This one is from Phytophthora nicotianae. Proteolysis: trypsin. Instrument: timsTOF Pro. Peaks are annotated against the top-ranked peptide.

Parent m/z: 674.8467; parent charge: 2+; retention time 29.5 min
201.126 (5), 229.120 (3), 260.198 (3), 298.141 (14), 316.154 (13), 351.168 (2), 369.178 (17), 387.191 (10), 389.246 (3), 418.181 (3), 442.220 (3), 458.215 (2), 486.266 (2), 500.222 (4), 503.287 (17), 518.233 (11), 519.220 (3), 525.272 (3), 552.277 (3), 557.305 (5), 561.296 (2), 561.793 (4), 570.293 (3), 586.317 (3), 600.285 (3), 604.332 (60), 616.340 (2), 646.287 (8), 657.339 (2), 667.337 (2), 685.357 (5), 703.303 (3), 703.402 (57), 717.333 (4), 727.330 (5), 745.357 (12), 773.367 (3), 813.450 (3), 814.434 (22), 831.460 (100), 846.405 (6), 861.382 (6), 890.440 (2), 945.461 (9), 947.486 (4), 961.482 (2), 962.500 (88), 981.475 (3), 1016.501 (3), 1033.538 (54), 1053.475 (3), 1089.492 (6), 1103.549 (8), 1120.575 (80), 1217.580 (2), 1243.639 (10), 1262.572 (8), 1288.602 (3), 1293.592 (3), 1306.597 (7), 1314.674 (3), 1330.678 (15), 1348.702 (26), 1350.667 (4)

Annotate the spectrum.
260.198	y2
389.246	y3
503.287	y4
604.332	y5
703.402	y6
831.460	y7
962.500	y8
1033.538	y9
1120.575	y10
229.120	b2
316.154	b3
387.191	b4
518.233	b5
646.287	b6
745.357	b7
846.405	b8
1089.492	b10
586.317	y5-H2O
813.450	y7-H2O
814.434	y7-NH3
1016.501	y9-NH3
1103.549	y10-NH3
552.277	y10-NH3²⁺
298.141	b3-H2O
369.178	b4-H2O
500.222	b5-H2O
201.126	a2

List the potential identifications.
DLSAMQVTNELK
Assignment confidence: very strong

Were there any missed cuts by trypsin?
Zero missed sites.

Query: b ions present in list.
b2, b3, b4, b5, b6, b7, b8 and b10.